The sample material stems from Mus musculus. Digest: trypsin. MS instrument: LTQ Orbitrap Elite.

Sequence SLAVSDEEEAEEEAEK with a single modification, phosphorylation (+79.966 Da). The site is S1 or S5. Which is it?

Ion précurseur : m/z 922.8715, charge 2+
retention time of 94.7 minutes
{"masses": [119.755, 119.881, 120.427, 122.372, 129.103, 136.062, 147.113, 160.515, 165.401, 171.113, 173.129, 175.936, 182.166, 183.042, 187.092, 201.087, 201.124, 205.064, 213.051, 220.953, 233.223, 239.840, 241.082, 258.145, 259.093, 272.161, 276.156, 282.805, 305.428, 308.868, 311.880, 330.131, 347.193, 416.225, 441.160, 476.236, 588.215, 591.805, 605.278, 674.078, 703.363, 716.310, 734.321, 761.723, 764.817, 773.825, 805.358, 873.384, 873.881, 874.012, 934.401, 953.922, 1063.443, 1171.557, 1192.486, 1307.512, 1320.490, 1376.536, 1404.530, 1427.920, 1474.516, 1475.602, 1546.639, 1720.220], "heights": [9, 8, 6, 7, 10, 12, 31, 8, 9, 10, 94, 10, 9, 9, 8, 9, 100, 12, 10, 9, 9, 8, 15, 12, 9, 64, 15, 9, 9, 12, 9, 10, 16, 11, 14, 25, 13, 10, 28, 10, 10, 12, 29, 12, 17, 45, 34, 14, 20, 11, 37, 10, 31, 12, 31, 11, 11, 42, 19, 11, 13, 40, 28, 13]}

Modification site S5, peptide SLAVS[Phospho]DEEEAEEEAEK. The ions b2 at 201.124, b3 at 272.161 and y12 at 1474.516 fit S5 and not S1.

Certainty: very high
Ions assigned: [(201.124, "b2"), (173.129, "a2"), (272.161, "b3"), (773.825, "y14-H3PO4(2+)"), (1376.536, "y12-H3PO4"), (1475.602, "y13-H3PO4"), (934.401, "y8"), (805.358, "y7"), (1192.486, "y10"), (1063.443, "y9"), (147.113, "y1"), (734.321, "y6"), (1546.639, "y14-H3PO4"), (605.278, "y5"), (476.236, "y4"), (873.881, "prec-H3PO4(2+)"), (347.193, "y3"), (241.082, "internal EE-H2O"), (276.156, "y2"), (1474.516, "y12"), (716.310, "y6-H2O"), (258.145, "y2-H2O"), (1307.512, "y11"), (171.113, "internal AV"), (129.103, "y1-H2O"), (330.131, "internal EEA"), (259.093, "internal EE"), (201.087, "internal EA")]